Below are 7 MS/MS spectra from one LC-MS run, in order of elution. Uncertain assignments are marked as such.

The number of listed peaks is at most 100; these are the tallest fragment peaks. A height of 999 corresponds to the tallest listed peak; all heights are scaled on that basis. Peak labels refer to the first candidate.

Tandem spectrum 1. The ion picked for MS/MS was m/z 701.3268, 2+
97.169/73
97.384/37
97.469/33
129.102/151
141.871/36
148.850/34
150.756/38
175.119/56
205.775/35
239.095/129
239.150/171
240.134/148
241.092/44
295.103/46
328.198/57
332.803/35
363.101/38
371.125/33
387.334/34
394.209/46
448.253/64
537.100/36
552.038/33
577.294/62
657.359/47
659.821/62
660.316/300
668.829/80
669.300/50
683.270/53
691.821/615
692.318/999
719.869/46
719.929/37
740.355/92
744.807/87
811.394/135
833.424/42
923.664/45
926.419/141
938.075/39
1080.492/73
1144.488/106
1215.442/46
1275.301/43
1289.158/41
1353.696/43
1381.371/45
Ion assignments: 175.12 (y1), 448.25 (y4), 577.29 (y5), 740.36 (y6), 811.39 (y7), 926.42 (y8), 1144.49 (y10), 328.20 (b3), 1080.49 (y10-64), 239.15 (b2-18), 240.13 (b2-17), 668.83 (parent-64(2+)), 691.82 (parent-18(2+)), 692.32 (parent-17(2+))
Candidate sequences:
* QKAM[Oxidation]DAYETATR picked at isotope +1 (confident)
From protein: Intermembrane lipid transfer protein Vps13 (Vps13, A1Z713)

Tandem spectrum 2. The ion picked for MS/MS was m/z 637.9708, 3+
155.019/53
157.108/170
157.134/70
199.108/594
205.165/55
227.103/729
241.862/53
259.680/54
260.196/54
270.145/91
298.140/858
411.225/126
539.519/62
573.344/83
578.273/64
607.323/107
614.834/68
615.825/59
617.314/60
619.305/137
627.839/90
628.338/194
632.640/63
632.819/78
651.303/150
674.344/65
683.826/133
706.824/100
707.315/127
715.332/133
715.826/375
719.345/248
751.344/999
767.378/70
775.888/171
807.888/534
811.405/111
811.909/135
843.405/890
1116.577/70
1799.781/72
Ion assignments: 578.27 (y4), 715.33 (y5), 651.30 (y10(2+)), 715.83 (y11(2+)), 751.34 (y12(2+)), 807.89 (y13(2+)), 843.41 (y14(2+)), 227.10 (b2), 298.14 (b3), 411.23 (b4), 157.11 (y1-18), 619.31 (y10-64(2+)), 683.83 (y11-64(2+)), 706.82 (y11-18(2+)), 707.32 (y11-17(2+)), 719.35 (y12-64(2+)), 775.89 (y13-64(2+)), 811.41 (y14-64(2+)), 199.11 (a2), 270.15 (a3), 811.91 (y14-64(2+)+i)
Candidate sequences:
* [Delta:H(2)C(2)]-EAALAEEQSNKHQM[Oxidation]QR (tentative)

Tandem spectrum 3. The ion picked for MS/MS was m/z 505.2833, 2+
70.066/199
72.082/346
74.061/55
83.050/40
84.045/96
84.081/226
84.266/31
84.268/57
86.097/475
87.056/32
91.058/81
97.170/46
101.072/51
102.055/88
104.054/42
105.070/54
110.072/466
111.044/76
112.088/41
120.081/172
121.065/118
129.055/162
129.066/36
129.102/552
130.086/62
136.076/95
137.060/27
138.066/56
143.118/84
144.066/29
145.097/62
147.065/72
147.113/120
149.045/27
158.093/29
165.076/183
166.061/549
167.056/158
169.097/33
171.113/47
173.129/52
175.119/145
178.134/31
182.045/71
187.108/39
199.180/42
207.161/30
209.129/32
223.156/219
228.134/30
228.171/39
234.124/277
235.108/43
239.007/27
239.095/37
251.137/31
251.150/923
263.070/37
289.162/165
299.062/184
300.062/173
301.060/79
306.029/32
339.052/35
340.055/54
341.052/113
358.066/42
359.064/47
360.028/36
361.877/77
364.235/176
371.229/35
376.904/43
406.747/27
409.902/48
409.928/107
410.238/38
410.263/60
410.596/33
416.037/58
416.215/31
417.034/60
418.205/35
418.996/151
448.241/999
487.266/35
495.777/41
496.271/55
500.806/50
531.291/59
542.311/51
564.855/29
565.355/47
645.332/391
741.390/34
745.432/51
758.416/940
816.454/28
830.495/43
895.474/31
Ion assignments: 175.12 (y1), 289.16 (y2), 418.21 (y3), 531.29 (y4), 645.33 (y5), 758.42 (y6), 895.47 (y7), 448.24 (y7(2+)), 251.15 (b2), 364.24 (b3), 158.09 (y1-17), 741.39 (y6-17), 223.16 (a2), 495.78 (parent-18(2+)), 496.27 (parent-17(2+)), 228.13 (int LN), 84.05 (E-18 immonium), 86.10 (L/I immonium), 87.06 (N immonium), 102.06 (E immonium), 110.07 (H immonium), 112.09 (R-17 immonium)
Candidate sequences:
* IHLNLENR picked at isotope +1 (confident)
From protein: Protein lava lamp (lva, Q8MSS1)

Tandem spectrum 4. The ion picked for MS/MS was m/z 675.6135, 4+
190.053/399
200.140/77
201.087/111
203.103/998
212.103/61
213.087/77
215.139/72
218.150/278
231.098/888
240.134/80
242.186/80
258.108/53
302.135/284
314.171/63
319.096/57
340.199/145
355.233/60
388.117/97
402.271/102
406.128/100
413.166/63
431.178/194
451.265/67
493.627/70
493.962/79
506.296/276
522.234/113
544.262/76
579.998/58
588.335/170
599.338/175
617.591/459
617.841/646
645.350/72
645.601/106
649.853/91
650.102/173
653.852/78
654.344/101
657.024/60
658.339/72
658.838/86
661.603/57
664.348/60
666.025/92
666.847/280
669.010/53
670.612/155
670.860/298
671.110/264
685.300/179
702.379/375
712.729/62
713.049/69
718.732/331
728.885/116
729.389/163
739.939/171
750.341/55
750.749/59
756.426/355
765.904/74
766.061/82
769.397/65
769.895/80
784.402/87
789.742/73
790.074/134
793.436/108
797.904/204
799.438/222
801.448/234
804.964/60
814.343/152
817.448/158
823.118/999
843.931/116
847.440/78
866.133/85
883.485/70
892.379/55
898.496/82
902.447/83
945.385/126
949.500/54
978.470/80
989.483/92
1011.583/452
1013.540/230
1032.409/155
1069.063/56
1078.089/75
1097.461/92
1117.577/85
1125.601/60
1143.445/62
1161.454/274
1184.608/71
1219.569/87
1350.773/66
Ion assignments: 218.15 (y2), 402.27 (y4), 588.34 (y6), 702.38 (y7), 801.45 (y8), 1011.58 (y10), 506.30 (y10(2+)), 1350.77 (y13), 739.94 (y14(2+)), 493.63 (y14(3+)), 898.50 (y17(2+)), 599.34 (y17(3+)), 1013.54 (y19(2+)), 718.73 (y20(3+)), 756.43 (y21(3+)), 799.44 (y22(3+)), 823.12 (y23(3+)), 617.59 (y23(4+)), 866.13 (y24(3+)), 649.85 (y24(4+)), 231.10 (b2), 302.14 (b3), 431.18 (b4), 544.26 (b5), 902.45 (b8), 989.48 (b9), 1219.57 (b11), 843.93 (b15(2+)), 666.03 (b18(3+)), 766.06 (b21(3+)), 789.74 (b22(3+)), 200.14 (y2-18), 213.09 (b2-18), 413.17 (b4-18), 654.34 (b6-18), 203.10 (a2), 670.61 (parent-18(4+)), 670.86 (parent-17(4+)), 201.09 (int EA), 212.10 (int PN), 242.19 (int IK), 258.11 (int GEA), 314.17 (int AEI), 340.20 (int KPN), 493.96 (y14(3+)+i), 617.84 (y23(4+)+i), 650.10 (y24(4+)+i), 671.11 (parent-17(4+)+i), 790.07 (b22(3+)+i)
Candidate sequences:
* TEAEIKTESTEKPNKPLVNGEAIAK picked at isotope +2 (confident)
From protein: Uncharacterized protein, isoform B (Dmel\CG10600, B7YZX6)

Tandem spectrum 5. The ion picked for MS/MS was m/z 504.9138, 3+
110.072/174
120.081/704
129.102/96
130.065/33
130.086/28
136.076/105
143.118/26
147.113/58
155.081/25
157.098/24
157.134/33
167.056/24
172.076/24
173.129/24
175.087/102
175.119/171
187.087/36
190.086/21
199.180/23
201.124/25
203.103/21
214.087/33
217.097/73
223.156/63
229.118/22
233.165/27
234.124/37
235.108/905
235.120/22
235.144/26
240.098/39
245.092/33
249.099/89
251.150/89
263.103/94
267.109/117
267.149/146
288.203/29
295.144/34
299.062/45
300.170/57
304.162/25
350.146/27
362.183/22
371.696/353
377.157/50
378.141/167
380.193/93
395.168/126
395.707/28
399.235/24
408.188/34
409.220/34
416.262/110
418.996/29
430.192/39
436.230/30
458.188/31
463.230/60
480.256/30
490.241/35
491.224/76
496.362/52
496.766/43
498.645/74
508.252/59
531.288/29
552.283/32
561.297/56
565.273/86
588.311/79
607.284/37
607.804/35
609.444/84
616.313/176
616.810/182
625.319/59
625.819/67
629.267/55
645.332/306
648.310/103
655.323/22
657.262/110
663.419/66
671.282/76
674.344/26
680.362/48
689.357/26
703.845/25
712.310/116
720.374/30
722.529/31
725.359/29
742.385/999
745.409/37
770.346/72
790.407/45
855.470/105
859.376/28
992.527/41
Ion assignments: 175.12 (y1), 288.20 (y2), 416.26 (y3), 531.29 (y4), 588.31 (y5), 645.33 (y6), 742.39 (y7), 371.70 (y7(2+)), 855.47 (y8), 992.53 (y9), 496.77 (y9(2+)), 625.32 (y11(2+)), 263.10 (b2), 657.26 (b5), 770.35 (b6), 491.22 (b9(2+)), 399.24 (y3-17), 725.36 (y7-17), 552.28 (y10-18(2+)), 616.31 (y11-18(2+)), 616.81 (y11-17(2+)), 245.09 (b2-18), 235.11 (a2), 629.27 (a5), 155.08 (int PG), 223.16 (int HL-28), 249.10 (int EH-18), 251.15 (int HL), 267.11 (int EH), 362.18 (int EHL-18), 377.16 (int QEH-18), 380.19 (int EHL), 395.17 (int QEH), 508.25 (int QEHL), 110.07 (H immonium), 120.08 (F immonium), 625.82 (y11(2+)+i)
Candidate sequences:
* DFQEHLPGGDQIR picked at isotope +1 (confident)
From protein: Membrane-associated protein Hem (Hem, P55162)

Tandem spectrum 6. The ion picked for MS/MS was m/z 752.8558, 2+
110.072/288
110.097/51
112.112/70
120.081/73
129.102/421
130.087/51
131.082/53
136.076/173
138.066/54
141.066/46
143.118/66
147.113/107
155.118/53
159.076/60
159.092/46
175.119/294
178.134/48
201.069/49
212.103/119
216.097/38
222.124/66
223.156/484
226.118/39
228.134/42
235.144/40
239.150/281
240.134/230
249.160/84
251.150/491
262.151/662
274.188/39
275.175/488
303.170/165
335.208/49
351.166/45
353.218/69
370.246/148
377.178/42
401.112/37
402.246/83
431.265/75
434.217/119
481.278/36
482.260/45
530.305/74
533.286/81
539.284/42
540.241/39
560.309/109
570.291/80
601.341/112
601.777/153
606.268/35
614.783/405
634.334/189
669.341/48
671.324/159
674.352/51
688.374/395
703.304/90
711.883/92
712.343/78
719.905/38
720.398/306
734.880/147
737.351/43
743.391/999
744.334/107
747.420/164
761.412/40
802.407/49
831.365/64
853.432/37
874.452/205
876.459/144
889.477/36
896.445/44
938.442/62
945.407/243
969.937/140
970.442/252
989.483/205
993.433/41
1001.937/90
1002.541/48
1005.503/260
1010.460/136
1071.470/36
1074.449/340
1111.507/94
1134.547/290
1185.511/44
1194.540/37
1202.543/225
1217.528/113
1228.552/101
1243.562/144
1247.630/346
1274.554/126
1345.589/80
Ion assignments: none
Candidate sequences: unidentified

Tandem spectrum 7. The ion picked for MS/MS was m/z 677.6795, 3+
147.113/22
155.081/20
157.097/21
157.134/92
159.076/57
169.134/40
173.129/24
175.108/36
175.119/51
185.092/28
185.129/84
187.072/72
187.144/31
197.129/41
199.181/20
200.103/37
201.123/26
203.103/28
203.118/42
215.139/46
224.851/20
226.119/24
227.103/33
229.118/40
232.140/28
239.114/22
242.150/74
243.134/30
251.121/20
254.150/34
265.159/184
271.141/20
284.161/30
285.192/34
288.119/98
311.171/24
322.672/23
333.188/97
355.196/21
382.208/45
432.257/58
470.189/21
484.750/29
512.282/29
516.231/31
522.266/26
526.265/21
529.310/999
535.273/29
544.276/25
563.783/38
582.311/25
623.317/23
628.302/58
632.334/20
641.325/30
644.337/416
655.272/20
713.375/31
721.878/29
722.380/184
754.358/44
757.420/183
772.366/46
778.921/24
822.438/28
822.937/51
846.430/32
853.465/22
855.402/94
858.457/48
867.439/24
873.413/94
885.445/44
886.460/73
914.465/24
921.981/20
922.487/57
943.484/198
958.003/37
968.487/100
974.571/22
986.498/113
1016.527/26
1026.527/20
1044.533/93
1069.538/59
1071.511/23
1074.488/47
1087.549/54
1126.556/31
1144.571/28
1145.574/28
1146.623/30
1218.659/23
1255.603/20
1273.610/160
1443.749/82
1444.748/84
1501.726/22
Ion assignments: 175.12 (y1), 232.14 (y2), 333.19 (y3), 432.26 (y4), 529.31 (y5), 265.16 (y5(2+)), 644.34 (y6), 322.67 (y6(2+)), 757.42 (y7), 886.46 (y8), 943.48 (y9), 1044.53 (y10), 914.47 (y17(2+)), 203.10 (b2), 641.33 (b6), 772.37 (b7), 873.41 (b8), 986.50 (b9), 1087.55 (b10), 544.28 (b10(2+)), 1144.57 (b11), 1273.61 (b12), 1501.73 (b14), 512.28 (y5-17), 1026.53 (y10-18), 185.09 (b2-18), 284.16 (b3-18), 522.27 (b5-18), 623.32 (b6-18), 754.36 (b7-18), 855.40 (b8-18), 968.49 (b9-18), 484.75 (b9-18(2+)), 1069.54 (b10-18), 535.27 (b10-18(2+)), 1126.56 (b11-18), 563.78 (b11-18(2+)), 1255.60 (b12-18), 628.30 (b12-18(2+)), 175.11 (a2), 159.08 (int TG), 169.13 (int PV-28), 173.13 (int TV-28), 187.07 (int GE), 187.14 (int TL-28), 197.13 (int PV), 201.12 (int TV), 215.14 (int TL), 229.12 (int ID), 239.11 (int TH), 243.13 (int EI), 288.12 (int TGE), 355.20 (int PVTG), 1145.57 (b11+i)
Candidate sequences:
* TTVTHTMTLTGEIDPVTGR picked at isotope +1 (confident)
From protein: Protein 4.1 homolog (cora, Q9V8R9)

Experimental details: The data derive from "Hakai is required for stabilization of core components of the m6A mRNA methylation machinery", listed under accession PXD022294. Species of origin: Drosophila melanogaster. Sample details: strain: S2R+; material: cells; genotype: control knockdown (lacZ dsRNA). Digested with trypsin. Acquisition details: instrument Q Exactive Plus, fragmentation HCD.